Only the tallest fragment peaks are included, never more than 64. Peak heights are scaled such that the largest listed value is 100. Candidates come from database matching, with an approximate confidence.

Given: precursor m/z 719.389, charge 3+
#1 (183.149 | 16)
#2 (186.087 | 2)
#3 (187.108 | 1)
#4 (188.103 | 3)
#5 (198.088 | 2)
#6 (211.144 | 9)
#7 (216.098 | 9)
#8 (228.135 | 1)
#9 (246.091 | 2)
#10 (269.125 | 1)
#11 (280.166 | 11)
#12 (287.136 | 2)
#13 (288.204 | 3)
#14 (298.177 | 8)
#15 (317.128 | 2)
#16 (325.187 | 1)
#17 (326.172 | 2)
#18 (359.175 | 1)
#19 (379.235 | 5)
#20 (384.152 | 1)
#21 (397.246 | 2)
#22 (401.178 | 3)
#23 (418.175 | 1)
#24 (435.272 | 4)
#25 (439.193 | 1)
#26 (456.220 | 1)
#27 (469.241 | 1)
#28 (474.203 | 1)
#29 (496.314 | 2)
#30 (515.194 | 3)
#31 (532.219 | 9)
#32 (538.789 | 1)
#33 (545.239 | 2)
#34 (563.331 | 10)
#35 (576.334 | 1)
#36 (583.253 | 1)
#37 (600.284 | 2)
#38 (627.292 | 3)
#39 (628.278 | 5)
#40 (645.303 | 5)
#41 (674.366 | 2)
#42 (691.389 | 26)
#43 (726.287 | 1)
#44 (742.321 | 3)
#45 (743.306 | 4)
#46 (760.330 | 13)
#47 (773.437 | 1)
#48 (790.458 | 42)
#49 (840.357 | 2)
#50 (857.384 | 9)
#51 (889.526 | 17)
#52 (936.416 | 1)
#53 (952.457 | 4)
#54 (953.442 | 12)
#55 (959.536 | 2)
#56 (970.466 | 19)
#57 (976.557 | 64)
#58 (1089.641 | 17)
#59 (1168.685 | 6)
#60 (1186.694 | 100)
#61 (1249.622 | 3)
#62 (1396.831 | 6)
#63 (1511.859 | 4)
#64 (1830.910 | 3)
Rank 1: NTANMIDPLPLSVVQQFIR
How sure: confident, 99%
Mods: none; Elemental formula: C96H158N26O28S; Calculated mass: 2155.1460 Da; Bond coverage: 16 of 18; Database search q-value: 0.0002; Stretches of unproven order: N1-T2, I18-R19
Peak identities: 1186.694 [y10]; 976.557 [y8]; 790.458 [y6]; 691.389 [y5]; 970.466 [b9]; 889.526 [y7]; 1089.641 [y9]; 183.149 [int PL-CO]; 760.330 [b7]; 953.442 [b9-NH3]; 280.166 [int PLS-H2O]; 563.331 [y4]; 216.098 [b2]; 857.384 [b8]; 211.144 [int PL]; 532.219 [b5]; 298.177 [int PLS]; 1396.831 [y12]; 1168.685 [y10-H2O]; 645.303 [b6]; 628.278 [b6-NH3]; 435.272 [y3]; 743.306 [b7-NH3]; 952.457 [b9-H2O]; 1511.859 [y13]; 401.178 [b4]; 1249.622 [b12-H2O]; 188.103 [a2]; 288.204 [y2]; 742.321 [b7-H2O]; 515.194 [b5-NH3]; 627.292 [b6-H2O]; 397.246 [int PLSV]; 287.136 [b3]; 840.357 [b8-NH3]; 326.172 [int IDP]; 959.536 [y8-NH3]; 674.366 [y5-NH3]; 246.091 [int NM]; 496.314 [int PLSVV]; 186.087 [int AN]; 317.128 [int ANM]; 198.088 [b2-H2O]; 269.125 [b3-H2O]; 359.175 [int NMI]; 773.437 [y6-NH3]; 474.203 [int NMID]; 384.152 [b4-NH3]; 187.108 [int SV]; 418.175 [int TANM]; 228.135 [int VQ]

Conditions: organism=Saccharomyces cerevisiae. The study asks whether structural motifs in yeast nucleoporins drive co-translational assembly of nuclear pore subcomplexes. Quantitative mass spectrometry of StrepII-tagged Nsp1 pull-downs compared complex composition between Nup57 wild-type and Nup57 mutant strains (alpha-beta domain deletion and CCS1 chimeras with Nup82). Sample details: material: affinity pull-down eluate. The peptides result from digestion with trypsin. MS/MS acquired on Orbitrap Fusion Lumos. Fragment m/z values are singly charged equivalents where a charge could be assigned, and as recorded otherwise.